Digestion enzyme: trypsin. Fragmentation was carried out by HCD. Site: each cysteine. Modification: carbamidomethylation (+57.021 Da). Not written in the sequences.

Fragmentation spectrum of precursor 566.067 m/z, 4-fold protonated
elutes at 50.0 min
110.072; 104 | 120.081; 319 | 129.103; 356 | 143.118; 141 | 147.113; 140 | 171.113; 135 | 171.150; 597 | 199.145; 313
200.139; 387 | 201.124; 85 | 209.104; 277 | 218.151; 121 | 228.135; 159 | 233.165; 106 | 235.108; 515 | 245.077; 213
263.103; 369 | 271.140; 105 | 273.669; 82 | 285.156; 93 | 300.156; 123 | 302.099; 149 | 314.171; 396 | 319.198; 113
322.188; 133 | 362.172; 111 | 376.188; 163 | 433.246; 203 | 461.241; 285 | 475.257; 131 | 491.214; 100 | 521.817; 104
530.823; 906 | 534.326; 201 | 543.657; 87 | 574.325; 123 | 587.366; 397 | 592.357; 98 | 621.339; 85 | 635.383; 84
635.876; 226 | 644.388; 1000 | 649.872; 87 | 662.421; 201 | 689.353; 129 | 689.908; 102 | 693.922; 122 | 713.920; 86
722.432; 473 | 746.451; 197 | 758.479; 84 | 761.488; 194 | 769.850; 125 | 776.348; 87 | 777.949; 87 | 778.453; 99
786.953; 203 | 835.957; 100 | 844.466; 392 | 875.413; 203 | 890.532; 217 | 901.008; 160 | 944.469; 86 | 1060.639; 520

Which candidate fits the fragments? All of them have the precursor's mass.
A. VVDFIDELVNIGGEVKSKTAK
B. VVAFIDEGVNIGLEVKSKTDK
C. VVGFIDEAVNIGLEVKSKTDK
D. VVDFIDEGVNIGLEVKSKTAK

D

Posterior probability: 99%
Annotation:
120.081	immonium F
129.103	y1-H2O+
143.118	internal-IG-CO
147.113	y1+
171.113	internal-IG
171.150	a2+
199.145	b2+
200.139	y2-H2O+
201.124	y2-NH3+
218.151	y2+
228.135	internal-NI
235.108	internal-DF-CO
245.077	internal-DE
263.103	internal-DF
271.140	internal-GVN
285.156	internal-NIG
300.156	internal-GLE
302.099	internal-DEG
314.171	b3+
319.198	y3+
362.172	internal-VDF
376.188	internal-DFI
433.246	a4+
461.241	b4+
475.257	internal-VDFI
491.214	internal-DFID
521.817	y10-H2O++
530.823	y10++
534.326	y5+
574.325	b5+
587.366	y11++
635.383	y12-H2O++
635.876	y12-NH3++
644.388	y12++
662.421	y6+
689.353	b6+
693.922	y13++
713.920	y14-NH3++
722.432	y14++
761.488	y7+
777.949	y15-H2O++
778.453	y15-H2O++ 13C
786.953	y15++
835.957	y16-NH3++
844.466	y16++
875.413	b8+
890.532	y8+
901.008	y17++
1060.639	y10+